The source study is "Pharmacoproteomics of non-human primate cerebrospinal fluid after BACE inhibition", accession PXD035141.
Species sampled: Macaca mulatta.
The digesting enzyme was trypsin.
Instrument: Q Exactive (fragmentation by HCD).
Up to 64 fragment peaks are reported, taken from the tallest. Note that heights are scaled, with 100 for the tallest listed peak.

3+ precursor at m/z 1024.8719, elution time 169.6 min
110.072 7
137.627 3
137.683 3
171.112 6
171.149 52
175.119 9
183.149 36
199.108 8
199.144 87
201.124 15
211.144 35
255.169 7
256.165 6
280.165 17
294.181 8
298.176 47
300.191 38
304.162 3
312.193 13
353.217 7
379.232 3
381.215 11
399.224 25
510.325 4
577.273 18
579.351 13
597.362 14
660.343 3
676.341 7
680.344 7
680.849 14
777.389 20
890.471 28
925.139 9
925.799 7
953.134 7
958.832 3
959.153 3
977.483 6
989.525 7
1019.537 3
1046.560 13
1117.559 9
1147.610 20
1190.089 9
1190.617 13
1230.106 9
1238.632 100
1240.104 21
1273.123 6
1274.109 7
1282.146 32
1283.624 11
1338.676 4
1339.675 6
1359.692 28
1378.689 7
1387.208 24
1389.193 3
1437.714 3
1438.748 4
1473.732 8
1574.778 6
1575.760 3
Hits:
- VVTPLSPPTNLHLETNPDTGVLTVSWER: 0.99
Formula: C137H218N36O44 | Explained intensity: 85% | Order taken from the database: P8-L11, H12-E14, P17-D18, G20-V21, S25-W26
Peaks accounted for: y22^2+ (1238.63), b2 (199.14), a2 (171.15), VTP internal (298.18), b3 (300.19), PL-CO internal (183.15), PL internal (211.14), y23^2+ (1282.15), y7 (890.47), y12 (1359.69), TPLS internal (399.22), y25^2+ (1387.21), y10 (1147.61), y6 (777.39), y4 (577.27), VTP-H2O internal (280.17), VT internal (201.12), b6 (597.36), TPL internal (312.19), y9 (1046.56), b23-NH3^2+ (1190.62), b6-H2O (579.35), y22-NH3^2+ (1230.11), y1 (175.12), y21^2+ (1190.09), y25^3+ (925.14), TPL-H2O internal (294.18), y13 (1473.73), TP internal (199.11), y5 (676.34), y12^2+ (680.34), imm H (110.07), y25-NH3^2+ (1378.69), y23-H2O^2+ (1273.12), y14 (1574.78), y17^2+ (977.48), TP-CO internal (171.11), y24^2+ (1338.68), b5 (510.33), y26^2+ (1437.71), y2 (304.16), b4-H2O (379.23), PPTNLH internal (660.34)